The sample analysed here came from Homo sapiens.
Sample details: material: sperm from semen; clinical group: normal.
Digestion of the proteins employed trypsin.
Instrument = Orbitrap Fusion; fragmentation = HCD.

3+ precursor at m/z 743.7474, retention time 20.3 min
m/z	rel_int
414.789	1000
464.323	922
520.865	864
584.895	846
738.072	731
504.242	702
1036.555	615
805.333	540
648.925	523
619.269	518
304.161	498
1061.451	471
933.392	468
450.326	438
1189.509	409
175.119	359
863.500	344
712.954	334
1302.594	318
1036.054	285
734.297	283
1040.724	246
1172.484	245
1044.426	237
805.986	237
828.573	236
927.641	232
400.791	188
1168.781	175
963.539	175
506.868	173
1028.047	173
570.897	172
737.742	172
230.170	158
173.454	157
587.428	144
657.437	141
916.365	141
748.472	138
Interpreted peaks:
175.119: y1 +R
304.161: y2 +E
504.242: y4 +AE
619.269: y5 +D
734.297: y6 +D
805.333: y7 +A
933.392: y8 +Q
1061.451: y9 +Q
1189.509: y10 +Q
1302.594: y11 +L
587.428: b1 +[TMT6plex]-K[TMT6plex]
828.573: b3 +IQ
414.789: b3++
927.641: b4 +V
464.323: b4++
1040.724: b5 +L
520.865: b5++
1168.781: b6 +Q
584.895: b6++
648.925: b7++ +Q
712.954: b8++ +Q
748.472: b9++ +A
805.986: b10++ +D
863.500: b11++ +D
963.539: b13++ +AE
916.365: y8-NH3
1044.426: y9-NH3
1172.484: y10-NH3
737.742: precursor-H2O+++
738.072: precursor-NH3+++
230.170: whole tag
Suggested sequence: [TMT6plex]-K[TMT6plex]IQVLQQQADDAEER - near certain
Calculated monoisotopic mass: 2228.2167 Da | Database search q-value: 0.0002 | Neutral mass: 2228.220 Da | Residues whose order the peaks leave open: I2-Q3, A12-E13